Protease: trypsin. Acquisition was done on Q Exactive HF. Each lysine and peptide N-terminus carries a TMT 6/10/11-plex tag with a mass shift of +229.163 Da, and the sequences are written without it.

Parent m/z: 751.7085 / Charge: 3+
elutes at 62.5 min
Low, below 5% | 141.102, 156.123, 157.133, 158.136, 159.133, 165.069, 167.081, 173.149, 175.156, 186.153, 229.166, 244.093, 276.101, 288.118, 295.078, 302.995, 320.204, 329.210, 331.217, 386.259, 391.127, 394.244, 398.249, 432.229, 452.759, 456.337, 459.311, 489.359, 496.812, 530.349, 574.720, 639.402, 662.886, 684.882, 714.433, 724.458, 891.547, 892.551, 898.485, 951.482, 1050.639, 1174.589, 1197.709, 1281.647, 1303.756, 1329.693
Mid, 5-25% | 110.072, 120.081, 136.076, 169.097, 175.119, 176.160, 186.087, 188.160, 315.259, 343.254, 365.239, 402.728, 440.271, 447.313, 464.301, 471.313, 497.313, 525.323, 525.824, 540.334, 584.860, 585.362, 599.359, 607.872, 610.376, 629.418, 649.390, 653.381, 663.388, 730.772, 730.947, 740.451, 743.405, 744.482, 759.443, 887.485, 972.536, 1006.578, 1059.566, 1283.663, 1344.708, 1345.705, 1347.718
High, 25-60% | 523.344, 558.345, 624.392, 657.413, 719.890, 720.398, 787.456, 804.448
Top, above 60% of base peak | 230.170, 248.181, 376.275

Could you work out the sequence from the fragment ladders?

Taking the precursor at m/z 751.7085 with its charge of 3+, we get a neutral mass of 2252.104 Da.

y ions, from the C-terminus, starting at water plus a proton (19.018):
y1 376.275: +357.257 = K(+229.16)
y2 523.344: +147.069 = F
y3 624.392: +101.048 = T
y4 787.456: +163.064 = Y
y6 972.536: +185.080 = a gap that could be A + N, or G + Q
y7 1059.566: +87.030 = S
y8 1174.589: +115.023 = D
The whole peptide (MH+) lies 1078.52 above the last y ion, matching a gap, not read here

With a proton (1.007) as the starting point, the b ladder from the N-terminus reads:
b1 343.254: +342.247 = L/I with the terminal +229.16
b2 471.313: +128.059 = Q
b3 558.345: +87.032 = S
b4 657.413: +99.068 = V
b5 804.448: +147.035 = M(+15.99)
b6 951.482: +147.034 = M(+15.99)

Joining the ladders at b 951.482 and y 1174.589: 128.05 = Q

Reading, N- to C-terminus: LQSVM(ox)M(ox)QDS<185.080>YTFK (unresolved stretches are given as masses). L = Leu or Ile.

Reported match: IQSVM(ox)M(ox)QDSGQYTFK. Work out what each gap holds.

Gap 185.080 -> GQ (185.080)
Whole peptide: calculated 2252.122 Da, measured 2252.104.

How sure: high
Peak assignments: 376.275 = y1, 523.344 = y2, 624.392 = y3, 787.456 = y4, 972.536 = y6, 1059.566 = y7, 1174.589 = y8, 343.254 = b1, 471.313 = b2, 558.345 = b3, 657.413 = b4, 804.448 = b5, 951.482 = b6, 898.485 = y5-NH3, 540.334 = b3-H2O, 639.402 = b4-H2O, 740.451 = b5-CH4SO, 887.485 = b6-CH4SO, 315.259 = a1, 530.349 = a3, 629.418 = a4, 391.127 = internal M(ox)QD, 120.081 = imm(F), 136.076 = imm(Y), 230.170 = tag ion